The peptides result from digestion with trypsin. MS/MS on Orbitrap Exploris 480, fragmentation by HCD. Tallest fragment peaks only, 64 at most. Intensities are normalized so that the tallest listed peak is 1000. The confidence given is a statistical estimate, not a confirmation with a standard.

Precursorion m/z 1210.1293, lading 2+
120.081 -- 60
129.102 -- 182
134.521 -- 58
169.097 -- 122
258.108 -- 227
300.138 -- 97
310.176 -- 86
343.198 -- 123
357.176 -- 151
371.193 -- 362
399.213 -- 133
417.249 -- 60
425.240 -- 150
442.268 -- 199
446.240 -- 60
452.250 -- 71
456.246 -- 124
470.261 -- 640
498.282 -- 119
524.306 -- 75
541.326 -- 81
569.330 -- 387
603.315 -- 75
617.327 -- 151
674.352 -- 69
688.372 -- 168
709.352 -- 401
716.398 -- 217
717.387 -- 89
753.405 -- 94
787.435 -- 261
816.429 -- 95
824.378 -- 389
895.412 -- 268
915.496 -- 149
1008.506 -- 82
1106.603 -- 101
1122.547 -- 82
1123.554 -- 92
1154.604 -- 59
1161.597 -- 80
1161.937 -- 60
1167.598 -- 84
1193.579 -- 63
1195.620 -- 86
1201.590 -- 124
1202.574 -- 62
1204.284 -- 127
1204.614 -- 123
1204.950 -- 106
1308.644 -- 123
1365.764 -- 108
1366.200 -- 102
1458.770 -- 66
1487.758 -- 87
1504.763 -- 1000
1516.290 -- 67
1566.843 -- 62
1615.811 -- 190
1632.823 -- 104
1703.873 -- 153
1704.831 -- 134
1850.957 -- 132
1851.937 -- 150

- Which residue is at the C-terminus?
  K, that is, lysine.

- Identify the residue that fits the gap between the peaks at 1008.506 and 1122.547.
  Gap 114.041: asparagine (N), residue mass 114.043.

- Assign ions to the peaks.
  310.176 -> y2, 709.352 -> y6, 824.378 -> y7, 895.412 -> y8, 1008.506 -> y9, 1122.547 -> y10, 1308.644 -> y12, 1504.763 -> y14, 1632.823 -> y15, 1703.873 -> y16, 258.108 -> b3, 371.193 -> b4, 470.261 -> b5, 569.330 -> b6, 716.398 -> b7, 787.435 -> b8, 915.496 -> b9, 129.102 -> y1-H2O, 1615.811 -> y15-NH3, 452.250 -> b5-H2O, 343.198 -> a4, 442.268 -> a5, 357.176 -> int. IAN[+0.9840]G, 417.249 -> int. VVFA, 446.240 -> int. VFAQ, 120.081 -> imm. F, 1123.554 -> y10 iso1

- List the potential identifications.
  AGEIVVFAQPVVSNIAN[+0.9840]GNEVYK
Estimated confidence: confident, 99%

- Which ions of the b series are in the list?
  b3, b4, b5, b6, b7, b8 and b9.

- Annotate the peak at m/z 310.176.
  m/z 310.176 represents y2, namely the last 2 residues (YK), charge 1+.

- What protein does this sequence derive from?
  Verru_Chthon cassette protein A (Amuc_0172, B2ULX2), residues 563 to 585.